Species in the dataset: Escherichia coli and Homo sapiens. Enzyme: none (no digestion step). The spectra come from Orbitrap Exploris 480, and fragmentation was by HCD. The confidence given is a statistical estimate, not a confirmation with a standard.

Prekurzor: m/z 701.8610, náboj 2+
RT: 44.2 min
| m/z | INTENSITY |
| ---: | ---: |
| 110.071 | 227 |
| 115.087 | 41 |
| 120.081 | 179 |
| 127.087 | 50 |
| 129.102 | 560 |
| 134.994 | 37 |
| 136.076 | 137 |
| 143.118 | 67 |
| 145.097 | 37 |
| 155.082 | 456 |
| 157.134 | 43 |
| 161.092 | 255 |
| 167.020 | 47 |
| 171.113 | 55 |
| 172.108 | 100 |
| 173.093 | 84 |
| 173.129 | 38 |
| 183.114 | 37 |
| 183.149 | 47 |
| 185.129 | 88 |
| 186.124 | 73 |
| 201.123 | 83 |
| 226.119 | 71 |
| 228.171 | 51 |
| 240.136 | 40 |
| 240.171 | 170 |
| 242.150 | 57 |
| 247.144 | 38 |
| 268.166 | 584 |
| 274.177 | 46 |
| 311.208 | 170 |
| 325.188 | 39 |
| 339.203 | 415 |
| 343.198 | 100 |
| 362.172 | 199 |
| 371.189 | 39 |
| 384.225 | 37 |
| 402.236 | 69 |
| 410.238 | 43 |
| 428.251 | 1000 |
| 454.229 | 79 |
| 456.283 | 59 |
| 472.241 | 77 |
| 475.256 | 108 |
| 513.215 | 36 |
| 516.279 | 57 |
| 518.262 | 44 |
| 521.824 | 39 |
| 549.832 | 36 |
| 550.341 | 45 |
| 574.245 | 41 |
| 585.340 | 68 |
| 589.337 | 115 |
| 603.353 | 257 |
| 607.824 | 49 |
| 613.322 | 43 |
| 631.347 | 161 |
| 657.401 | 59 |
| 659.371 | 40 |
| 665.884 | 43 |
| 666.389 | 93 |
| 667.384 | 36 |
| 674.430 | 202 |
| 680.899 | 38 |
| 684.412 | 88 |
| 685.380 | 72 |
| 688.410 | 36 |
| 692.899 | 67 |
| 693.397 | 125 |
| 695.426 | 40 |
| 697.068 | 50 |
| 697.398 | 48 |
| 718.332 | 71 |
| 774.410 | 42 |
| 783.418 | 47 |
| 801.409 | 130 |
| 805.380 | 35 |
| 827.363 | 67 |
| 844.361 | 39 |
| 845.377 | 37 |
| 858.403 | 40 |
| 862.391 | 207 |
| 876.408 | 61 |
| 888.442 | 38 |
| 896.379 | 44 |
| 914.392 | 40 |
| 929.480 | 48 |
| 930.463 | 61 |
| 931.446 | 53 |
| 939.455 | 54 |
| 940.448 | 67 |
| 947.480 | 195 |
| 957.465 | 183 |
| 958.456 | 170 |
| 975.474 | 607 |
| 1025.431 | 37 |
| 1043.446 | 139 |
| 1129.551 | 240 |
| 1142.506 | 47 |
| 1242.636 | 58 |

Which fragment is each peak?
161.09 y2 | 274.18 y3 | 428.25 y5 | 402.24 b4 | 516.28 b5 | 718.33 b7 | 862.39 b9 | 975.47 b10 | 1129.55 b12 | 1242.64 b13 | 667.38 y8-H2O | 384.23 b4-H2O | 957.47 b10-H2O | 958.46 b10-NH3 | 947.48 a10 | 242.15 internal-GLA | 268.17 internal-GIP | 325.19 internal-GIPG | 339.20 internal-PGLA

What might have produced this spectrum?
* SSKVNSDSGIPGLAA (confidence 99%)